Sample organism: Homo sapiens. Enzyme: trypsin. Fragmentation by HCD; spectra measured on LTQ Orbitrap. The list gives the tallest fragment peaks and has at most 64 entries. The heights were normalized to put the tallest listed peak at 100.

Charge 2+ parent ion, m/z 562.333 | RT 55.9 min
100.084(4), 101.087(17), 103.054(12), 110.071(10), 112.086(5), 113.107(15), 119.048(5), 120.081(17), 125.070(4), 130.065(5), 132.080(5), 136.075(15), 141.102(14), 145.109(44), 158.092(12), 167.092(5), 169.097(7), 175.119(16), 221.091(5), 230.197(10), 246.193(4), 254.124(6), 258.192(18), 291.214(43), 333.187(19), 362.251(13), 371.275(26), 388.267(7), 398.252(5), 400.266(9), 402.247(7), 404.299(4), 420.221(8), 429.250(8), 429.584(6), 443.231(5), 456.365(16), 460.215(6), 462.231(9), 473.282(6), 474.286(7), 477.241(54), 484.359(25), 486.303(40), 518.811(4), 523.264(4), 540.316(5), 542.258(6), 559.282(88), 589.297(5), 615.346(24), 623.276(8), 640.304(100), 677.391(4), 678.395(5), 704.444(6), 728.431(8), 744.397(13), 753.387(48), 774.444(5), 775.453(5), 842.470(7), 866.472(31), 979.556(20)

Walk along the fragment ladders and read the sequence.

Neutral mass 1122.651 Da (precursor m/z 562.333, 2+).

y ions, from the C-terminus, starting at water plus a proton (19.018):
y1 175.119: +156.101 = R
y ion 420.221: +245.102 = a gap consistent with M + N
y ion 477.241: +57.020 = G
y ion 640.304: +163.063 = Y
y ion 753.387: +113.083 = L/I
y ion 866.472: +113.085 = L/I
How far from the last y ion to MH+? 257.19 = L/I with the terminal +144.10

From the N-terminus, the b series, with one proton (1.007) as its origin:
b1 258.192: +257.185 = L/I with the terminal +144.10
b2 371.275: +113.083 = L/I
b3 484.359: +113.084 = L/I
b5 704.444: +220.085 = a gap consistent with G + Y

Putting the steps together: (itraq4)-LLLYG[245.102]R. This is not a full sequence. Leu and Ile weigh the same, so both are written L.

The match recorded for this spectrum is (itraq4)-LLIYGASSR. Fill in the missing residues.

Gap 245.102 -> ASS (245.101)
Its calculated mass is 1122.652 Da, and the precursor gives 1122.651.

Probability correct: 99%
Annotation: 112.086 -> immonium R-NH3, 136.075 -> immonium Y, 145.109 -> cleaved tag, 158.092 -> y1-NH3, 175.119 -> y1, 221.091 -> int YG, 230.197 -> a1, 258.192 -> b1, 371.275 -> b2, 420.221 -> y4, 456.365 -> a3, 460.215 -> y5-NH3, 477.241 -> y5, 484.359 -> b3, 623.276 -> y6-NH3, 640.304 -> y6, 704.444 -> b5, 753.387 -> y7, 866.472 -> y8